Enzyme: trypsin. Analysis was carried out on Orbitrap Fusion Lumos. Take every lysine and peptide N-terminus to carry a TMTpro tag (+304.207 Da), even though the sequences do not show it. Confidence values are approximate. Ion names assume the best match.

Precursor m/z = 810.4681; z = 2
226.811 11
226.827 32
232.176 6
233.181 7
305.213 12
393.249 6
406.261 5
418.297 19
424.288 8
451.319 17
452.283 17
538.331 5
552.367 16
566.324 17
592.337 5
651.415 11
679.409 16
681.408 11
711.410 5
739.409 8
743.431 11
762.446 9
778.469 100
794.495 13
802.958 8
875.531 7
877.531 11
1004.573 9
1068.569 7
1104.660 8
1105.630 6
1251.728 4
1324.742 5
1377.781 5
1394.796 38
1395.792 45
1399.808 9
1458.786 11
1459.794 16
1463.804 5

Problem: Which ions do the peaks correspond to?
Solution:
451.319  y1
552.367  y2
681.408  y3
794.495  y4
452.283  b1
566.324  b2
679.409  b3
1068.569  b6
877.531  y5-CH4SO
1104.660  y7-CH4SO
762.446  b4-CH4SO
875.531  b5-CH4SO
1004.573  b6-CH4SO
424.288  a1
538.331  a2
651.415  a3
778.469  p-CH4SO^2
305.213  intact tag

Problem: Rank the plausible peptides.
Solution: FNLM[Oxidation]LETK 99%